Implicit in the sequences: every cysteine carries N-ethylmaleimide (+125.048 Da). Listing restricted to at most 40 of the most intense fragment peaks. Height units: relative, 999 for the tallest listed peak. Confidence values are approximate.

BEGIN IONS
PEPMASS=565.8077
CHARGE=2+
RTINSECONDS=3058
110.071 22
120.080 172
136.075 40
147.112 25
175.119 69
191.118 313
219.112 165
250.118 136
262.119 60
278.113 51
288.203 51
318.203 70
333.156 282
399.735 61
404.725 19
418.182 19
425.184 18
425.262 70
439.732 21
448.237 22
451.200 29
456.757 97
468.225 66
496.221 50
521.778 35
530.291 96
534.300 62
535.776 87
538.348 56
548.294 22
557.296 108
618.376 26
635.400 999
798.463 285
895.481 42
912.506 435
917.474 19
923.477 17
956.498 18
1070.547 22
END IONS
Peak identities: {"y(1)": 175.119, "y(2)": 288.203, "y(3)": 425.262, "y(4)": 538.348, "y(5)": 635.400, "y(5)²⁺": 318.203, "y(6)": 798.463, "y(6)²⁺": 399.735, "y(7)": 912.506, "y(7)²⁺": 456.757, "y(8)²⁺": 530.291, "b(2)": 219.112, "b(3)": 333.156, "b(4)": 496.221, "b(8)": 956.498, "y(5)-NH3": 618.376, "y(7)-NH3": 895.481, "y(8)-NH3²⁺": 521.778, "a(2)": 191.118, "a(4)": 468.225, "p-NH3²⁺": 557.296, "int. NY-CO": 250.118, "int. FN": 262.119, "int. NY": 278.113, "int. FNY": 425.184, "imm H": 110.071, "imm F": 120.080, "imm Y": 136.075}
First choice: AFNYPLHIR [near certain, 99%]
Modifications: none
Molecular formula: C54H79N15O12
Bond coverage: 8 of 8
Order not fixed by the main ion series: none

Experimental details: Organisms in this study: Yarrowia lipolytica and Rhodotorula toruloides. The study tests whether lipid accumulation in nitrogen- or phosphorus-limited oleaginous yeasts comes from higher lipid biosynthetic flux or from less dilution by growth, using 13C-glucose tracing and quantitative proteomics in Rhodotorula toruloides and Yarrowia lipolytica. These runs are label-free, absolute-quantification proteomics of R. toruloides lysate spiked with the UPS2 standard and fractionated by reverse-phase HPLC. Conditions of this sample: strain: IFO0880; material: cells; method: label-free data-dependent acquisition, Orbitrap Fusion Lumos. Cleavage enzyme: trypsin. Which fragmentation method? HCD.